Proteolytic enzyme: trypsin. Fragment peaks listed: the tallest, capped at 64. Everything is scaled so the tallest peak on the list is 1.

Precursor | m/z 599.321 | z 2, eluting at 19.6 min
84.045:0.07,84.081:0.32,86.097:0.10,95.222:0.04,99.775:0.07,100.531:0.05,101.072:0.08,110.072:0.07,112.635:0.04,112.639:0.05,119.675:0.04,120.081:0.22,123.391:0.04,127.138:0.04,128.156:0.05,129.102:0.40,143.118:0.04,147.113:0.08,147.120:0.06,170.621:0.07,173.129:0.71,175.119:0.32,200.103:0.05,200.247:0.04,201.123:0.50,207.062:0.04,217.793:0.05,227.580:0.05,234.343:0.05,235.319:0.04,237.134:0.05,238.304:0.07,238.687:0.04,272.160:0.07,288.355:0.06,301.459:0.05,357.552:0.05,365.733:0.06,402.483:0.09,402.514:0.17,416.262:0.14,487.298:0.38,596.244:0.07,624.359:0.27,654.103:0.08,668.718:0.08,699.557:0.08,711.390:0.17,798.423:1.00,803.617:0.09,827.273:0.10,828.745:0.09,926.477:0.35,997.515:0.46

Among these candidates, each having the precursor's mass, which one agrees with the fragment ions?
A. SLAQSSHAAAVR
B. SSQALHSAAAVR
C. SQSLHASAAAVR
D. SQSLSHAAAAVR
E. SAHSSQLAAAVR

It is A, SLAQSSHAAAVR. The b and y ion matches total 10 for A, 4 for B, 3 for C, 3 for D and 3 for E.

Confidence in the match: high
Fragment annotation: 84.045 [immonium Q-NH3]; 86.097 [immonium L/I]; 101.072 [immonium Q]; 110.072 [immonium H]; 173.129 [a2]; 175.119 [y1]; 200.103 [internal AQ]; 201.123 [b2]; 272.160 [b3]; 416.262 [y4]; 487.298 [y5]; 624.359 [y6]; 711.390 [y7]; 798.423 [y8]; 926.477 [y9]; 997.515 [y10]